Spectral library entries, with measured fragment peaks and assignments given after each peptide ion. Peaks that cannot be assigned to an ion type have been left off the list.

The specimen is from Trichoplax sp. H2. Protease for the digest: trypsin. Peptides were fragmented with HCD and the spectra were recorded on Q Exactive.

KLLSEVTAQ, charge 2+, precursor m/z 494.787
72.08: 0.283 "imm(V)";
74.06: 0.103 "imm(T)";
84.04: 0.245 "imm(E-H2O)";
84.08: 0.389 "imm(K-NH3)";
86.10: 0.822 "imm(L/I)";
101.07: 0.088 "imm(Q)";
102.06: 0.155 "imm(E)";
130.05: 0.484 "y1-NH3";
147.08: 1.000 "y1";
173.09: 0.104 "int TA";
199.18: 0.114 "int LL-CO";
201.09: 0.143 "y2-NH3";
218.11: 0.245 "y2";
227.17: 0.036 "int LL";
355.27: 0.031 "b3";
571.34: 0.099 "b5";
753.45: 0.050 "b7-H2O";
771.45: 0.040 "b7"
Confidence in the match: 0.98